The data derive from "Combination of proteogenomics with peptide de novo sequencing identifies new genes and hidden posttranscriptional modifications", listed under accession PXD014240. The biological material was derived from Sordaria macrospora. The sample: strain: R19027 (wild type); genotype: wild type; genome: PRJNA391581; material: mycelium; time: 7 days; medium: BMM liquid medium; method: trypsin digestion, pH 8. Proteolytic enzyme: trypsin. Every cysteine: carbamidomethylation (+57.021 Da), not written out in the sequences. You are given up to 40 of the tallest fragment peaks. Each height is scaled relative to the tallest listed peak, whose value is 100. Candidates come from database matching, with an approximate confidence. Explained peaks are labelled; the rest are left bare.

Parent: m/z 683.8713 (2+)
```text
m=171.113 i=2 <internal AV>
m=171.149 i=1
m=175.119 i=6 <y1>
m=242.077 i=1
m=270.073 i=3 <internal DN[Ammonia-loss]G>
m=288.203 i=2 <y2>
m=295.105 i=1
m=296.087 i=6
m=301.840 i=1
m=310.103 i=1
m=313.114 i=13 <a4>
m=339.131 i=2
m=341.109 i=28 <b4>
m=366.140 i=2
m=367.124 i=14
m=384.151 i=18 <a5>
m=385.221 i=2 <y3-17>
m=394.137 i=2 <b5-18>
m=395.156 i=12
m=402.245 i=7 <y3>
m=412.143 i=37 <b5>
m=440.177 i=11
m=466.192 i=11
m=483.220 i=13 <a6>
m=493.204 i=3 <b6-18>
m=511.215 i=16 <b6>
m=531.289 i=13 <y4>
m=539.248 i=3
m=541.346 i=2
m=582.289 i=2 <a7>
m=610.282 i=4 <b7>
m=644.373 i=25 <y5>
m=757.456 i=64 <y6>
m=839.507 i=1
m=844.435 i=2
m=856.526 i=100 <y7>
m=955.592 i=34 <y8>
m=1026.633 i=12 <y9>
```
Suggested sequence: ADN[Ammonia-loss]GAVVLLENLR (more likely than not)